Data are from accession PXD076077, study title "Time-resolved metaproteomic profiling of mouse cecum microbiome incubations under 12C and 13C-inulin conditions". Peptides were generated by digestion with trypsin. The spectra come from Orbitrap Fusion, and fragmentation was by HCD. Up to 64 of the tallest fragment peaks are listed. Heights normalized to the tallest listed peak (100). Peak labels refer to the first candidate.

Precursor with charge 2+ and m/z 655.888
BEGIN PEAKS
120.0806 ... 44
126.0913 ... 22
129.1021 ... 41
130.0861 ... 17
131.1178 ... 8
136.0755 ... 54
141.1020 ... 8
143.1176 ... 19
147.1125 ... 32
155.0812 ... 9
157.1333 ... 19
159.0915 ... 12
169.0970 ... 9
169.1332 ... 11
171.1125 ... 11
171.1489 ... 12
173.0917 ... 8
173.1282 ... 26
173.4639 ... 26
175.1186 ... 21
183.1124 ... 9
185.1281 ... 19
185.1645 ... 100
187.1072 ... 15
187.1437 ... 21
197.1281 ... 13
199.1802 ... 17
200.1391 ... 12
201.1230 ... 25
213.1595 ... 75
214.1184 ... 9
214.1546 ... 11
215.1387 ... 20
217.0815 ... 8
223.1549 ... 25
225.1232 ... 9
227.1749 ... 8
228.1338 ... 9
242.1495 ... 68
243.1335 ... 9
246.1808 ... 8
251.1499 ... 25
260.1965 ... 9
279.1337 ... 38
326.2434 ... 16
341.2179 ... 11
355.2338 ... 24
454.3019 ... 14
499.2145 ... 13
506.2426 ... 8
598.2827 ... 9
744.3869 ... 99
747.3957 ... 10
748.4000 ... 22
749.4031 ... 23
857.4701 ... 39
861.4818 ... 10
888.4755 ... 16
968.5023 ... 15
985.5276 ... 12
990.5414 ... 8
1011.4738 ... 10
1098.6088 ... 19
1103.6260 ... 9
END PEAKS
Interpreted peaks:
- y1+, 147.1125
- y2+, 246.1808
- y7+, 744.3869
- y8+, 857.4701
- y9+, 985.5276
- y10+, 1098.6088
- b2+, 213.1595
- b3+, 326.2434
- b4+, 454.3019
- y1-H2O+, 129.1021
- y1-NH3+, 130.0861
- y9-NH3+, 968.5023
- a2+, 185.1645
- IIQ internal, 355.2338
- PANSE internal, 499.2145
- PANSEV internal, 598.2827
Top candidate: VIIQLPANSEVK, 99%
Mods: none
Monoisotopic mass: 1309.7606 Da
Matched intensity: 39%
Bond coverage: 6 of 11
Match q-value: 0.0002
Observed mass: 1309.761 Da